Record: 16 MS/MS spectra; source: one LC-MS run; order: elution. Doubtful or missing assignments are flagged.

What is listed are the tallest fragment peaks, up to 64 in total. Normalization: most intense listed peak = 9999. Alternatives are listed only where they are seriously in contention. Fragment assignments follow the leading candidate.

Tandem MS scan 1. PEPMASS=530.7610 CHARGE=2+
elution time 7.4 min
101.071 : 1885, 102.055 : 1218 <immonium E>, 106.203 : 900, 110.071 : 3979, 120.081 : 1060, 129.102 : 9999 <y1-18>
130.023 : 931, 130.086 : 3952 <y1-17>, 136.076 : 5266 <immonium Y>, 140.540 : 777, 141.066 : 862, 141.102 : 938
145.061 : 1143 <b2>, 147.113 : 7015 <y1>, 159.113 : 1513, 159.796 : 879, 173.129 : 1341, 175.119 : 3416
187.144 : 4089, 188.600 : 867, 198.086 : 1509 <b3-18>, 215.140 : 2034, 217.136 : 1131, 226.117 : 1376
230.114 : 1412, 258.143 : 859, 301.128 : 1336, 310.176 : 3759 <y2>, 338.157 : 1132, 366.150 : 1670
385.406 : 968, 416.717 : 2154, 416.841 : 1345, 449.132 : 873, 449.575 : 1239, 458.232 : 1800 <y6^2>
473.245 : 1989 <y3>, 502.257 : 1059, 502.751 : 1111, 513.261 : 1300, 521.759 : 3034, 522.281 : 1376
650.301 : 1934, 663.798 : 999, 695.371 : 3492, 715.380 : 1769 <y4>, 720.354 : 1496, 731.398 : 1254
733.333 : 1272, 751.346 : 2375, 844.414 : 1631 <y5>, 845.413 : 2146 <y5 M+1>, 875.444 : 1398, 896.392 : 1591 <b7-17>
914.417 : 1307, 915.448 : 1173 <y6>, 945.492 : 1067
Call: GSAEK(+114.04)YYK at M+1, 0.98
Probably mixed in: GGGGHGGGITYK, 2+, precursor 530.76. Ions: 366.150 = b5 | 650.301 = b9 | 695.371 = y7 | 751.346 = b10 | 914.417 = b11

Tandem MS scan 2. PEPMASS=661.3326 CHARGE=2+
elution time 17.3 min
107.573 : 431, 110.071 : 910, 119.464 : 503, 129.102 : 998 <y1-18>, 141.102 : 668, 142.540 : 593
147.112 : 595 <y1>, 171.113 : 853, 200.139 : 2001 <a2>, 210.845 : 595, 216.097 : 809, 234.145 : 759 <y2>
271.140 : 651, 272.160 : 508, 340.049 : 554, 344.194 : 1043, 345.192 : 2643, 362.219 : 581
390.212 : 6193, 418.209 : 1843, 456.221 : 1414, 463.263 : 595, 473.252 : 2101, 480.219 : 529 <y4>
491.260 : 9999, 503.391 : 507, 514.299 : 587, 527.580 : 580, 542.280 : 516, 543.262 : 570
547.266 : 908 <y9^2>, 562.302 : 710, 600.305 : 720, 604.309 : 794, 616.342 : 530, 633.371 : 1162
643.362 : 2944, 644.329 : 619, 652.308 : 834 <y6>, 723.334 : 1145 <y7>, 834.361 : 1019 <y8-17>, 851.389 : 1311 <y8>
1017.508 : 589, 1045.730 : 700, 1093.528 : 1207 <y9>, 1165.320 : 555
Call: NIK(+114.04)QATADMSK at M+1, 0.98

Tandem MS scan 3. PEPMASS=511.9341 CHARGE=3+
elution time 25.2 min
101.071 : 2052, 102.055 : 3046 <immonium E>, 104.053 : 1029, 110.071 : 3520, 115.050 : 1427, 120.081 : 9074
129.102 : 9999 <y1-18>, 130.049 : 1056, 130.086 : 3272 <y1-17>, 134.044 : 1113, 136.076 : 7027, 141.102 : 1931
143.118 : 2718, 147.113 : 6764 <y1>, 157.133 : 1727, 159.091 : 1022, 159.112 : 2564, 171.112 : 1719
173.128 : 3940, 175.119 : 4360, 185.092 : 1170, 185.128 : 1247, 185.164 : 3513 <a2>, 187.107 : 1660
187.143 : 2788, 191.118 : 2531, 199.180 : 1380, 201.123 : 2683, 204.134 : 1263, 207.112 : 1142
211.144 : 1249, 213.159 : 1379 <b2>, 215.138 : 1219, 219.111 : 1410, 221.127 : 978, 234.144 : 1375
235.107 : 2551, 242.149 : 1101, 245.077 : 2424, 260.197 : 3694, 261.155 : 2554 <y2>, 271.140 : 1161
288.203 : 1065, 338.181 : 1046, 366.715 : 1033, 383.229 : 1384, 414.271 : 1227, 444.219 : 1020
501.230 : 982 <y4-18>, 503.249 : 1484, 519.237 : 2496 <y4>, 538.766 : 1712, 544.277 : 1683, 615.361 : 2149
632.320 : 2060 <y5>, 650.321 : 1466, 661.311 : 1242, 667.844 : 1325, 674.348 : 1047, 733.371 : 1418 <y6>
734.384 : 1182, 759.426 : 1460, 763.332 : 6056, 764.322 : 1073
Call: VLK(+114.04)DETTIEENK at M+1, 0.99

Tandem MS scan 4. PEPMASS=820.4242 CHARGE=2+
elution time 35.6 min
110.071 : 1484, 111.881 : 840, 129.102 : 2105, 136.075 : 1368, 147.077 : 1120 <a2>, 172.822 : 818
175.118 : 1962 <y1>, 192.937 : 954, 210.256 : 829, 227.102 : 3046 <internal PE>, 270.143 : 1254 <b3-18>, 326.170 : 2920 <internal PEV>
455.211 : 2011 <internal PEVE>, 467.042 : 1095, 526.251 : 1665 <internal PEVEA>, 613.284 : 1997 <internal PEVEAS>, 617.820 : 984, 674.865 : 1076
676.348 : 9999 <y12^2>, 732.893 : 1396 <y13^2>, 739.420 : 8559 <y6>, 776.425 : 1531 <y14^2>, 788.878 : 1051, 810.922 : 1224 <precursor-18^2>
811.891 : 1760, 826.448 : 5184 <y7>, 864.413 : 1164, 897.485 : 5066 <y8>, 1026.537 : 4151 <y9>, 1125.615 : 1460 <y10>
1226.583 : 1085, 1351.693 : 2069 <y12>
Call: SSLPEVEASPPAGK(+114.04)R at M+1, 0.99

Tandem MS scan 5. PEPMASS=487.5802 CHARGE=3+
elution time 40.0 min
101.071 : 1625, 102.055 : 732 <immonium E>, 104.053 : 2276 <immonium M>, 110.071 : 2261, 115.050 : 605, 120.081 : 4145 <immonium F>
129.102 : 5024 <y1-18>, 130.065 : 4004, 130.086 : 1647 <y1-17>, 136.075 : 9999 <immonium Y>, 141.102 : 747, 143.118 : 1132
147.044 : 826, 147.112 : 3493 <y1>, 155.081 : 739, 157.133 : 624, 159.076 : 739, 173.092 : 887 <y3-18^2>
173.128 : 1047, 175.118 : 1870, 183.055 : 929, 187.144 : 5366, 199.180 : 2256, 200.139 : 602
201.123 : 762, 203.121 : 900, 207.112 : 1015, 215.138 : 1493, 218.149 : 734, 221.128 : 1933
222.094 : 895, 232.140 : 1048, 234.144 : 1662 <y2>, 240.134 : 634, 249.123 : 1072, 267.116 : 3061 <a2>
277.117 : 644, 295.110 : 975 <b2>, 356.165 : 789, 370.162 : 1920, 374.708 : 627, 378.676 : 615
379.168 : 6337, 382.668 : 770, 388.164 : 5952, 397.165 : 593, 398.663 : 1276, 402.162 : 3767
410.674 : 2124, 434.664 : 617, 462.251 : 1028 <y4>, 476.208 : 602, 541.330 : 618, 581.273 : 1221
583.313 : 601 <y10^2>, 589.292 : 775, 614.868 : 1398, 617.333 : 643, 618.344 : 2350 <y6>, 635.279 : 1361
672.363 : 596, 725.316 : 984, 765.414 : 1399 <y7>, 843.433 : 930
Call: MYASK(+114.04)FGVVESK at M+1, 0.99

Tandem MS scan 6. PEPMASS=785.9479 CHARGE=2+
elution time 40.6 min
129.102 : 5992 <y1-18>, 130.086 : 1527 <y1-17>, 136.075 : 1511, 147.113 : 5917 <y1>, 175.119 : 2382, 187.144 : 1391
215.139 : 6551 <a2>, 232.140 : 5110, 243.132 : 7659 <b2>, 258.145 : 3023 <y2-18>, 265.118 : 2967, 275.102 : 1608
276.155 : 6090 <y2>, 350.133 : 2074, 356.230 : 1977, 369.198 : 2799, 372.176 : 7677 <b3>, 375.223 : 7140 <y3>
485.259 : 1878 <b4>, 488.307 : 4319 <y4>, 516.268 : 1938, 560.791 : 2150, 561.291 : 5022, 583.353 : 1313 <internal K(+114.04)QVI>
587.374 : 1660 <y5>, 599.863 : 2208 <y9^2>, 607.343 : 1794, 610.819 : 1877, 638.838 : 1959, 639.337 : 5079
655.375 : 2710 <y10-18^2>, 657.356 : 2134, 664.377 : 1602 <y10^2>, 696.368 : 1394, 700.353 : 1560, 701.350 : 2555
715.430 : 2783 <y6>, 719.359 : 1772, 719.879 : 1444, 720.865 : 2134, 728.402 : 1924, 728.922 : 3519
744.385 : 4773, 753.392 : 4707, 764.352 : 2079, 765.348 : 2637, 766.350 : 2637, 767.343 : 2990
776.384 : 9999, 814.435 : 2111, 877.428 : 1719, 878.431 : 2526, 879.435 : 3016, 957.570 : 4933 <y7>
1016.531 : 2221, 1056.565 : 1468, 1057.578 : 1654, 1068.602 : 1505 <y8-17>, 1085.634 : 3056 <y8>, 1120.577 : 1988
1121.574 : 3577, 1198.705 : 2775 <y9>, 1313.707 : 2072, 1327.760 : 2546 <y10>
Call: IEELQK(+114.04)QVIVEK at M+1, 0.99

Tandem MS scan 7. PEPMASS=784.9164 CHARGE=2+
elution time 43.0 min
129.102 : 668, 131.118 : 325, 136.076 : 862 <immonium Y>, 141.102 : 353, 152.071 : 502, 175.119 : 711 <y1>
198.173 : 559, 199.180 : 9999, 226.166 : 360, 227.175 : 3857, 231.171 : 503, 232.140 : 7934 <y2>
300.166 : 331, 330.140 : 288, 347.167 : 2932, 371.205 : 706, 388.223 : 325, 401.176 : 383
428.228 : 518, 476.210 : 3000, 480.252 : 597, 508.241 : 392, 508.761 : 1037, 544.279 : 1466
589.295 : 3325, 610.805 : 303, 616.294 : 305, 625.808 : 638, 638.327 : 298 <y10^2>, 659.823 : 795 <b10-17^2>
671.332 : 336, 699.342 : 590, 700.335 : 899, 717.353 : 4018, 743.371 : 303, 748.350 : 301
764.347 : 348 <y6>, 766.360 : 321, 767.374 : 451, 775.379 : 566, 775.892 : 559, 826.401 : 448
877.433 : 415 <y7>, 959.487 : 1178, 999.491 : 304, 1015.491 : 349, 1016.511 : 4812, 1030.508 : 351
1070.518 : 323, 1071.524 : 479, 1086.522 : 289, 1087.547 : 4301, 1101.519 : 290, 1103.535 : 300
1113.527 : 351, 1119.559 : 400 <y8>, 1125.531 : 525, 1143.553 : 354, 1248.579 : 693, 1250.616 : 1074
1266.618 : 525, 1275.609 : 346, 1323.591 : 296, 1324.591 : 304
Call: KYGVK(+114.04)LTM(+15.99)FHGR at M+2, 0.75; alternatively K(+114.04)YGVKLTM(+15.99)FHGR at M+2, 0.20

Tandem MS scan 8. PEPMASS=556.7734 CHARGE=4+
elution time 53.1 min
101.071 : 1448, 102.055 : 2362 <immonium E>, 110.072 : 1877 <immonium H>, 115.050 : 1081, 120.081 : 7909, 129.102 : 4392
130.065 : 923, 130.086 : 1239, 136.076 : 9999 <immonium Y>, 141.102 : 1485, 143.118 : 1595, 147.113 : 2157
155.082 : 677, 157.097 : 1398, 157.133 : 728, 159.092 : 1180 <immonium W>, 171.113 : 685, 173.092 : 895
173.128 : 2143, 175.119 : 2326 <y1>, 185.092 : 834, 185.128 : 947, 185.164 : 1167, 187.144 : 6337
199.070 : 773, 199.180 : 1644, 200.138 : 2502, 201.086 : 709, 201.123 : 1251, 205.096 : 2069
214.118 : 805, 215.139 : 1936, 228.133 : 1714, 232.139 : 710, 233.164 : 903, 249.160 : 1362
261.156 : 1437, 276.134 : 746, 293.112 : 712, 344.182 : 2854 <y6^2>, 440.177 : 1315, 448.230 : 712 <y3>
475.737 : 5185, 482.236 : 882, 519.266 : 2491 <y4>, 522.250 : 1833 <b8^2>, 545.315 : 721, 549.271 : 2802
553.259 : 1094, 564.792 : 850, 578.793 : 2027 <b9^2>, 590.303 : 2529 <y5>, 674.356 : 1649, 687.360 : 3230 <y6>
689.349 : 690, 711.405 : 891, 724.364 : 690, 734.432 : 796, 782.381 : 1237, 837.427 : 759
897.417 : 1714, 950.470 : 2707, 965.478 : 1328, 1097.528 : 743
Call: LK(+114.04)YHSNADLYESPAASWR at M+2, 0.90

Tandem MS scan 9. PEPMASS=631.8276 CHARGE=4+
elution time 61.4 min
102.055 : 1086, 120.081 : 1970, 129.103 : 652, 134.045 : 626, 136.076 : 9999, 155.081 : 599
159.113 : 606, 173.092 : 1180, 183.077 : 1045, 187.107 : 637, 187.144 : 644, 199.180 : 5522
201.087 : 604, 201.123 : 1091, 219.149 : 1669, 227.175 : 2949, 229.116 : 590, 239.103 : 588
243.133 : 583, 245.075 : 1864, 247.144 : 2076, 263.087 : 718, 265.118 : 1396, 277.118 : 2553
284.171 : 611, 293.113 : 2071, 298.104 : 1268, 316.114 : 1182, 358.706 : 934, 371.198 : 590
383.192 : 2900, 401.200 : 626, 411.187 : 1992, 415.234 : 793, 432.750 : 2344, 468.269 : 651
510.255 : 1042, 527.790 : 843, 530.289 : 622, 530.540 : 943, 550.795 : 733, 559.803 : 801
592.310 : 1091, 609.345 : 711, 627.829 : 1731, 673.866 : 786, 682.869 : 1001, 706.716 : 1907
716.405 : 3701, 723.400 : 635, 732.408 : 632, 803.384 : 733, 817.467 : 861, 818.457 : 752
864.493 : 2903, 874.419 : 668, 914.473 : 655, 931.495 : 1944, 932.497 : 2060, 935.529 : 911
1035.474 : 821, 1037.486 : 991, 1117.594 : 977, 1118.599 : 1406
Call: unidentified

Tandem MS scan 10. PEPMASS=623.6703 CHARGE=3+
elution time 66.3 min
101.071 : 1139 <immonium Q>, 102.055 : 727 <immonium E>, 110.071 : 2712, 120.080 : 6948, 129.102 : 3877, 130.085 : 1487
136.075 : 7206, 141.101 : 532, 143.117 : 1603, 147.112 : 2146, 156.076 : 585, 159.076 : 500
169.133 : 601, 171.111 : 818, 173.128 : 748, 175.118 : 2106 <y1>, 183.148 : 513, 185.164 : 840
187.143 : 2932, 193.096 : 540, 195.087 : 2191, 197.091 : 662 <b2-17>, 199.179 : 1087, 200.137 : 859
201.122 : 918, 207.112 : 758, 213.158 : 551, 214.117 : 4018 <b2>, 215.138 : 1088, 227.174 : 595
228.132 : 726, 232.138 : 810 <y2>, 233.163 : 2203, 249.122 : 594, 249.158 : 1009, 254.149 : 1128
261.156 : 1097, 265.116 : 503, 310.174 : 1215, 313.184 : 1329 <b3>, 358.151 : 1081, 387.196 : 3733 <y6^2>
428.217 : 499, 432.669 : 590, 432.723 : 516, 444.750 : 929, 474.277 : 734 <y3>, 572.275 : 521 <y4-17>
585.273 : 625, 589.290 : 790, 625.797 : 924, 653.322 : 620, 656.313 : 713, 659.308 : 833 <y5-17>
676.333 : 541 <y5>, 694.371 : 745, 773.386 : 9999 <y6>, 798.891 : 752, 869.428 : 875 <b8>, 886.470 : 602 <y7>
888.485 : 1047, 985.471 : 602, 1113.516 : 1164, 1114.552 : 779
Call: VNVIEAQDLIPSDK(+114.04)GR at M+1, 0.99

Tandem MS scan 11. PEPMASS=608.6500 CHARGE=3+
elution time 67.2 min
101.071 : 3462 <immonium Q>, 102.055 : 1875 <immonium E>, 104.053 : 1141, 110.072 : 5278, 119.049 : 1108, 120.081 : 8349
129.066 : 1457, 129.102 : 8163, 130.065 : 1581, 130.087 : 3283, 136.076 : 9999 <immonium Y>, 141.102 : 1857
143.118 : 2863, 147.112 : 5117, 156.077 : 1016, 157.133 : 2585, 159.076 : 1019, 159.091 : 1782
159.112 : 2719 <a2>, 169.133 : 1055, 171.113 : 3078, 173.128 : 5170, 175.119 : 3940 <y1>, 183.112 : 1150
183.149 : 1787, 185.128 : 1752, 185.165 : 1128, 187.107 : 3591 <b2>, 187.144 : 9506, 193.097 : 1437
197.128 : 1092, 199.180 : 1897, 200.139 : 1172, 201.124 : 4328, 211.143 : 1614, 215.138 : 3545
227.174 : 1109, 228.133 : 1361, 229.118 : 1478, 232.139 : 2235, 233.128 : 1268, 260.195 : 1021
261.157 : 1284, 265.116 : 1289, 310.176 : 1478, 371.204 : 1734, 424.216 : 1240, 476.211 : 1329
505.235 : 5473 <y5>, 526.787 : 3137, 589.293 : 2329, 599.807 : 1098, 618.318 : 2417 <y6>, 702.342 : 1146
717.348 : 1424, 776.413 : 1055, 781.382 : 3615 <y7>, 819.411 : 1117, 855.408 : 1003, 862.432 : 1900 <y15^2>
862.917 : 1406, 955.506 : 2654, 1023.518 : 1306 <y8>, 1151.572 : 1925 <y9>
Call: VSGSELVQK(+114.04)YIGEGSR at M+1, 0.99

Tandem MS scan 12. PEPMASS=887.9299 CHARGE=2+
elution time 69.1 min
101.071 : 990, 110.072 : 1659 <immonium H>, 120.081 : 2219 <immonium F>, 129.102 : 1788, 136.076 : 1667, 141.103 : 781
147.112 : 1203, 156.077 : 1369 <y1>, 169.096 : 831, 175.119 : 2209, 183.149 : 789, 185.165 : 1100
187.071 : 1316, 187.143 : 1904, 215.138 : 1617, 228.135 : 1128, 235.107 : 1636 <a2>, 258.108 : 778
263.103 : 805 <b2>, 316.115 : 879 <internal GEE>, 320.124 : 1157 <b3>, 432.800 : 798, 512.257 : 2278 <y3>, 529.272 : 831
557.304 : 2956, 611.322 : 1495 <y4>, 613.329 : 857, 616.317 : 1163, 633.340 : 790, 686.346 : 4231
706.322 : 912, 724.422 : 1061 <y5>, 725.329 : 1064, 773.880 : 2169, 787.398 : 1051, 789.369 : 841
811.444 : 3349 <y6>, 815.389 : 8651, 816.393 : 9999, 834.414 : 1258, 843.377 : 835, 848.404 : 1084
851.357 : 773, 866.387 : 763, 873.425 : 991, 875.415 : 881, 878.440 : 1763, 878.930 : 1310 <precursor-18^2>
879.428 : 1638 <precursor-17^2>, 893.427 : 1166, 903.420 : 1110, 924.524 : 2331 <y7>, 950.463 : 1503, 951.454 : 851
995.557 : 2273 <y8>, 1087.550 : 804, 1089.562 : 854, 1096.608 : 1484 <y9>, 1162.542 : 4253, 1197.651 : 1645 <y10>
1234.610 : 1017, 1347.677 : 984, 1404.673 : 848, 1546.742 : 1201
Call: DFGEETTALSIVNK(+114.04)H, 0.99

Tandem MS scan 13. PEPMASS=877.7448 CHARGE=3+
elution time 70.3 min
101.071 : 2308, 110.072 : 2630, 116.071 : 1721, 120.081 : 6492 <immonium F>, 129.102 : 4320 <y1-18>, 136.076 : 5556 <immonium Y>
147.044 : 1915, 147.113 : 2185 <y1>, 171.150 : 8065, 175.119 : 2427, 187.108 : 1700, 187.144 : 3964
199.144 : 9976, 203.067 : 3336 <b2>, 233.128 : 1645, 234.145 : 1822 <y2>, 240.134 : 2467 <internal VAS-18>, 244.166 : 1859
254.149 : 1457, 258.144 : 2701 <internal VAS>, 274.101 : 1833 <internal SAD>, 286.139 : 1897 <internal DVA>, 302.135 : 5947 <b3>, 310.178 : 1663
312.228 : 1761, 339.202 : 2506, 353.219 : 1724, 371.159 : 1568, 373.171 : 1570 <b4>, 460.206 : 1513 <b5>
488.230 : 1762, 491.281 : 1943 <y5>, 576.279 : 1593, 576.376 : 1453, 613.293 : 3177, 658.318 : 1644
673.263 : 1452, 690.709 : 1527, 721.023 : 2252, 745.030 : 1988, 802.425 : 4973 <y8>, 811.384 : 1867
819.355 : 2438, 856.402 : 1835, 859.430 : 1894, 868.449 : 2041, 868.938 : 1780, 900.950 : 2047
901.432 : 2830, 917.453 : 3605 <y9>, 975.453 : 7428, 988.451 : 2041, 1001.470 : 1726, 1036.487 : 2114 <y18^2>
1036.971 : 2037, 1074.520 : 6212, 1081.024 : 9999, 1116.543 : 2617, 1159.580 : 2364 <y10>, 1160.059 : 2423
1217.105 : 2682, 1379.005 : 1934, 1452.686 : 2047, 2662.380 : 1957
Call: SDVASVASADEFEYK(+114.04)DPVDGSISK at M+1, 0.90

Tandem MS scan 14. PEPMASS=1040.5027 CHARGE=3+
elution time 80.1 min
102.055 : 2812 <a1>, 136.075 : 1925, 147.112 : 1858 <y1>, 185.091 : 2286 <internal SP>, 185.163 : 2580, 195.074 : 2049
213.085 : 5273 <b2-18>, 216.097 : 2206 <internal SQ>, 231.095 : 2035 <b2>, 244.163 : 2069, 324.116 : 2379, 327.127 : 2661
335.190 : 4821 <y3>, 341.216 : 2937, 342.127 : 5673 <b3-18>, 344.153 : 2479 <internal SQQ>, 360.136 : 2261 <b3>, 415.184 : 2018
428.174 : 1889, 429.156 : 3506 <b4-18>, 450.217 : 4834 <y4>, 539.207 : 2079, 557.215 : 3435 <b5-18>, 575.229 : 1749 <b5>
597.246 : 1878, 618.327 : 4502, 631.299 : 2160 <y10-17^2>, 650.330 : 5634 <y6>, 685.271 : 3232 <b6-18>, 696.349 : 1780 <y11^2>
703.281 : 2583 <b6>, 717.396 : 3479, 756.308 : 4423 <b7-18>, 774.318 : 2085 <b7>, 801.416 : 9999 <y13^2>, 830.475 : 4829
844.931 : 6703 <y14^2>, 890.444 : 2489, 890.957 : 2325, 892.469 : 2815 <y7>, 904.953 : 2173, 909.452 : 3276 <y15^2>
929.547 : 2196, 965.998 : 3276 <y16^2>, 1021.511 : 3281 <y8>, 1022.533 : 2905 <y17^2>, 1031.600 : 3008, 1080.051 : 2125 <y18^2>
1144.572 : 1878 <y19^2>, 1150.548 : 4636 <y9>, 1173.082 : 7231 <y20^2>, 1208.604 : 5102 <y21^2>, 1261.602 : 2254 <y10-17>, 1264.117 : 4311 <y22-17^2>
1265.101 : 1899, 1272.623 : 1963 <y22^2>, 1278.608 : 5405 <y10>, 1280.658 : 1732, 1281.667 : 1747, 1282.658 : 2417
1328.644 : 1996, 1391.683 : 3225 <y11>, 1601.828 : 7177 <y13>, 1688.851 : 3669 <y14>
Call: ETESQQAGEDLLESPLLQEEK(+114.04)SIDSTK at M+1, 0.99

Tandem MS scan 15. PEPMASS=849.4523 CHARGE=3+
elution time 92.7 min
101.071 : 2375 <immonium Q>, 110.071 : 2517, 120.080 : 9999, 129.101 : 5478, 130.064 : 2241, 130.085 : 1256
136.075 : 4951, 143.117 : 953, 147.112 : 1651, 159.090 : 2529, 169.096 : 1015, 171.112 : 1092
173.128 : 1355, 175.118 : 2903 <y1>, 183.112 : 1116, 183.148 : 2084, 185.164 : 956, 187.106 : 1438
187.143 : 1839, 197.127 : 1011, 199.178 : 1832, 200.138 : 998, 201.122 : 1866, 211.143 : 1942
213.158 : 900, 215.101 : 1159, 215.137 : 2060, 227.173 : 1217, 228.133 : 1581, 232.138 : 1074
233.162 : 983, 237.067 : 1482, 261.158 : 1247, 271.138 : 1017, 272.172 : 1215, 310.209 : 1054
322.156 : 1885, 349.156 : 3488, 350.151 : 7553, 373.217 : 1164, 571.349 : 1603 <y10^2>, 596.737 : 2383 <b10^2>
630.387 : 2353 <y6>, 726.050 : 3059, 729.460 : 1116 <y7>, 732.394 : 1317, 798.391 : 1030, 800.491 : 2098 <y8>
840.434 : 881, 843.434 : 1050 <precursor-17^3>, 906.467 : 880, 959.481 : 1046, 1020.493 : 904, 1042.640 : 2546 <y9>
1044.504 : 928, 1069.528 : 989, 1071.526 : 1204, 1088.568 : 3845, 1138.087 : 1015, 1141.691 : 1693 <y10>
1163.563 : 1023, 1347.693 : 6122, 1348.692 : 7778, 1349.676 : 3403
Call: DNM(+15.99)TKEEAEQLVVK(+114.04)AVSLAIAR at M+1, 0.70

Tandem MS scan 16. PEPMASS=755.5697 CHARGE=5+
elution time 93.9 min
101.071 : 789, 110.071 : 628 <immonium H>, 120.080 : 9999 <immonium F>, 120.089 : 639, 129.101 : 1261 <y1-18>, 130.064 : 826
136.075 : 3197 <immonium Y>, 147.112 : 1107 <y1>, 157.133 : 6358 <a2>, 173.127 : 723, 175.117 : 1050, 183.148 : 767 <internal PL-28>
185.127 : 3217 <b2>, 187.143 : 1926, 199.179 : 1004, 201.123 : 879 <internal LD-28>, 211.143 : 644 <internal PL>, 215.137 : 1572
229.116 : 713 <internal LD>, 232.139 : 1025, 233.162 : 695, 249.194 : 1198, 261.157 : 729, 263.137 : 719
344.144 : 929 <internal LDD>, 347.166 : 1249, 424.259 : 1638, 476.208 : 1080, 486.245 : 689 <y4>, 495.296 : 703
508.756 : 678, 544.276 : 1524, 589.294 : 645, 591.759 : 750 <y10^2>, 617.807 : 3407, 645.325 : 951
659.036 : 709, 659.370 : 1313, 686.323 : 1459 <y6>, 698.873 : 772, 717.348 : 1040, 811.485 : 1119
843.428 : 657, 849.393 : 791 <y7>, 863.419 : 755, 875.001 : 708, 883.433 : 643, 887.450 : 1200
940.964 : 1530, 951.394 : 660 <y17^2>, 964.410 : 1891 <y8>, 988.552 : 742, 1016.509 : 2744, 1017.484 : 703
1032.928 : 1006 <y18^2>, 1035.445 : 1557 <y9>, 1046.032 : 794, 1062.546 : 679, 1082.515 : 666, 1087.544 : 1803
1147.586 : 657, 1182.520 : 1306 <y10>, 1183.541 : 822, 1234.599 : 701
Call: ALLDDPVFRPLVEK(+114.04)YAADEDAFFADYAEAHMK at M+2, 0.90

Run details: The specimen is from Arabidopsis thaliana. Urea lysis, filter-aided trypsin digestion, K-ε-GG immunoaffinity enrichment of ubiquitinated peptides, label-free; EASY-nLC 1200 C18 115 min gradient, Q Exactive Plus, data-dependent TOP15. Sample details: material: seedling; treatment: dexamethasone (DEX); dose: 10 uM; time: 6 h; medium: Murashige and Skoog medium; extract: ubiquitin remnant (K-ε-GG) peptide immunoprecipitation. The digest was prepared with trypsin. Spectra were acquired by HCD fragmentation; the instrument was Q Exactive Plus.